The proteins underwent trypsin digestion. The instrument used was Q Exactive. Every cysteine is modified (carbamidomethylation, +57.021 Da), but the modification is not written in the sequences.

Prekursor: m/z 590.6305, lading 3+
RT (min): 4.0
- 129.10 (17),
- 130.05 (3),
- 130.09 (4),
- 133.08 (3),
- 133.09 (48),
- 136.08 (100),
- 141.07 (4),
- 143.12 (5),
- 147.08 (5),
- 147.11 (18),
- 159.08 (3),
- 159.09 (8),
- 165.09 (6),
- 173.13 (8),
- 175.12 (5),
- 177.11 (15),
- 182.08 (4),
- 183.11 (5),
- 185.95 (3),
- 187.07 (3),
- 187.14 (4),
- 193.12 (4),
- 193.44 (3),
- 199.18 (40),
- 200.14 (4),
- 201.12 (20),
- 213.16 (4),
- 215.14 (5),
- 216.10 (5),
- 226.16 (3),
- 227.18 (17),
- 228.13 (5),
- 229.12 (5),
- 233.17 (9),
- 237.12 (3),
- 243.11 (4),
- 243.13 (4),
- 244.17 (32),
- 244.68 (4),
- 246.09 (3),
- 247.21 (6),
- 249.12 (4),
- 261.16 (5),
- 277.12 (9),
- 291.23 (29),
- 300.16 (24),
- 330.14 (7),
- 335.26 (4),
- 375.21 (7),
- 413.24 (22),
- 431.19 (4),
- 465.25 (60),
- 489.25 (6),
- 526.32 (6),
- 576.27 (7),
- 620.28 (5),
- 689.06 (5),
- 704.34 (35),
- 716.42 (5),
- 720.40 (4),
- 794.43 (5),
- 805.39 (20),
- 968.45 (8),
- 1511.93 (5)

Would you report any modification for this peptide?
Negative.

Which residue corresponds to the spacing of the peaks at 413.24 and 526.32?
The peaks are 113.08 apart, matching leucine or isoleucine (L/I) with residue mass 113.08.

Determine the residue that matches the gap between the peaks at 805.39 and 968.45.
Observed difference: 163.06. Matching residue: tyrosine (Y). Residue mass: 163.06.

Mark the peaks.
m/z 147.11: y1 +K
m/z 244.17: y2 +P
m/z 375.21: y3 +M
m/z 489.25: y4 +N
m/z 704.34: y6 +SQ
m/z 805.39: y7 +T
m/z 968.45: y8 +Y
m/z 227.18: b2 +II
m/z 413.24: b4 +AD
m/z 526.32: b5 +I
m/z 129.10: y1-18
m/z 130.09: y1-17
m/z 226.16: y2-18
m/z 199.18: a2
m/z 159.08: int. AD-28
m/z 187.07: int. AD
m/z 201.12: int. DI-28
m/z 216.10: int. SQ
m/z 229.12: int. DI
m/z 233.17: int. IF-28
m/z 243.11: int. QN
m/z 246.09: int. NM
m/z 249.12: int. FE-28
m/z 261.16: int. IF
m/z 277.12: int. FE
m/z 300.16: int. IAD
m/z 330.14: int. SQN
m/z 431.19: int. TSQN
m/z 136.08: imm Y

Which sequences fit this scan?
IIADIFEYTSQNMPK (confidence 0.99)